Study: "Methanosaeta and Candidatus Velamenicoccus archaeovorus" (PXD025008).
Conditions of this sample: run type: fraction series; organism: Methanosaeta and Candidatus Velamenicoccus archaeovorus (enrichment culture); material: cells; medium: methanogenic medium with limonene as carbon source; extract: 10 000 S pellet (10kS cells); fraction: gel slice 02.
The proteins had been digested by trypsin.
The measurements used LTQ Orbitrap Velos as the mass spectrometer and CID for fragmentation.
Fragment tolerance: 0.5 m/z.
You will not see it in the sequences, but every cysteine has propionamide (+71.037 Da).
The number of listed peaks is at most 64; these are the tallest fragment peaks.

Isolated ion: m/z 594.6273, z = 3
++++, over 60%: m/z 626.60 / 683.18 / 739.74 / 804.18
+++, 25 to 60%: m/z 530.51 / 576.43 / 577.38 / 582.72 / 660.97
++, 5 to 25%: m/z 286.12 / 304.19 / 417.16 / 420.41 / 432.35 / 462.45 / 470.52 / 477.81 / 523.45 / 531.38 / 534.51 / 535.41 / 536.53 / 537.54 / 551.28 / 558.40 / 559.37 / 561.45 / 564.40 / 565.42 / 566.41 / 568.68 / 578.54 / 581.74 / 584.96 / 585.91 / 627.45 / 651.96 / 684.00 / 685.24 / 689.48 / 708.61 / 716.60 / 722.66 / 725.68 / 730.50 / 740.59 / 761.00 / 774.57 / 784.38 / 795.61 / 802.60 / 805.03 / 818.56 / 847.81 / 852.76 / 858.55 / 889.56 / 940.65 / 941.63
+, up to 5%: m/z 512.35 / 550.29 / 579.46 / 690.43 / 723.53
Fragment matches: y(4)+ at 432.35, y(5)+ at 561.45, y(6)+ at 708.61, y(12)++ at 660.97, y(14)++ at 774.57, b(4)+ at 462.45, b(5)+ at 559.37, b(8)+ at 858.55, b(13)++ at 725.68, b(14)++ at 761.00
Ranking:
1. SFNLPEGLSEFEVASR, 90%
Theoretical neutral mass: 1780.8632 Da
Intensity explained: 13%
Bonds covered: 9 of 15
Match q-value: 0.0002
Neutral mass: 1780.860 Da